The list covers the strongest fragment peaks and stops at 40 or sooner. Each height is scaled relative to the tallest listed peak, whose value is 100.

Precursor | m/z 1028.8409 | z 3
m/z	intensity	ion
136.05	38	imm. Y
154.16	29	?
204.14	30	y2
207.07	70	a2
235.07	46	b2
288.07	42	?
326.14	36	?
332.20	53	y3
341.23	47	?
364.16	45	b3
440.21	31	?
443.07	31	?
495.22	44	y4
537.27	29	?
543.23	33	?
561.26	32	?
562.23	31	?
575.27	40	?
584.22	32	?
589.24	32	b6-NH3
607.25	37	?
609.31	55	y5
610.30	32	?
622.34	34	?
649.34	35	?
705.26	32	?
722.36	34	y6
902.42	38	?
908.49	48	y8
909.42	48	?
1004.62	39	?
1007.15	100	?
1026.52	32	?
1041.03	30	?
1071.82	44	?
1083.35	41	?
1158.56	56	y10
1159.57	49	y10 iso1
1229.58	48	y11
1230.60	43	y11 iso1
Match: AYEAGNISEAFGMGTAATIAHISVINYQGK
Match probability: 0.90
Other candidates: none
Mods: none; Mass error: -0.4 ppm; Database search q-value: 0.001; Protein: branched-chain-amino-acid transaminase (Tery_0889, Q117N4); Organism: Trichodesmium erythraeum; Residues the ladder does not order: A1-Y2, A4-I19, H21-I22, S23-V24, G29-K30

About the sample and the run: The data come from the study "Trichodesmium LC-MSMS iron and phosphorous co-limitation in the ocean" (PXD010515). The sample comes from Trichodesmium erythraeum IMS101. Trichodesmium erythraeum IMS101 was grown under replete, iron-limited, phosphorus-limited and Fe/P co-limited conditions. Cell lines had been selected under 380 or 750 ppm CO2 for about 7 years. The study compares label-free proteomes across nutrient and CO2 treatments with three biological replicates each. Sample conditions: strain: IMS101. Proteins were proteolysed with trypsin. Run on Orbitrap Fusion. Fragment masses are of low resolution, good to about 0.5 m/z.